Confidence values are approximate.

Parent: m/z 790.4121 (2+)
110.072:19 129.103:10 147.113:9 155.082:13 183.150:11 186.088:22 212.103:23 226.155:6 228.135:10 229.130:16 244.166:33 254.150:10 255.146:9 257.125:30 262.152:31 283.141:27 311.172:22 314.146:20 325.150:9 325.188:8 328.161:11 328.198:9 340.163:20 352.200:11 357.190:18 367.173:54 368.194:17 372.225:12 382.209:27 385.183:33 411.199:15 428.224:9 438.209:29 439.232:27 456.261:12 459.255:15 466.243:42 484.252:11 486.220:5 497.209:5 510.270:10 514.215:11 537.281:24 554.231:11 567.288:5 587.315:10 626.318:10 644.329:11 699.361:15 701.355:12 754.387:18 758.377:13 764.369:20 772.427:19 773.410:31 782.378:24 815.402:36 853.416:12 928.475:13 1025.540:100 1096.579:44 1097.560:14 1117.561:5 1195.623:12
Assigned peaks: 129.103 -> y1-H2O | 147.113 -> y1 | 186.088 -> b3 | 226.155 -> y2-H2O | 228.135 -> GAV internal | 229.130 -> a4 | 244.166 -> y2 | 257.125 -> b4 | 314.146 -> b5 | 325.188 -> PLGG internal | 357.190 -> a6 | 367.173 -> b6-H2O | 372.225 -> y4 | 382.209 -> PLGGG internal | 385.183 -> b6 | 439.232 -> PLGGGG internal | 459.255 -> y5 | 466.243 -> b7-H2O | 484.252 -> b7 | 537.281 -> b8-H2O | 587.315 -> y7 | 701.355 -> y9 | 758.377 -> y10 | 815.402 -> y11 | 1025.540 -> y13 | 1096.579 -> y14
Top hit: GAGAGAVAPLGGGGGASGAPK - very strong, 99%
Mass error: -1.1 ppm | Cleavages seen: 14 of 20 | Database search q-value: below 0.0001 | Observed mass: 1578.810 Da

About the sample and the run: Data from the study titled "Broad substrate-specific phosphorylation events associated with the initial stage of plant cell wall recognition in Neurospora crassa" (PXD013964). Sample: Neurospora crassa. The sample: strain: FGSC 2489; genotype: wild type; medium: Vogel's salts, pre-grown on 2% sucrose; treatment: D-xylose; dose: 2 mM; time: 2 minute. Protein digestion was performed with trypsin. Measurements were performed with Q Exactive as the instrument.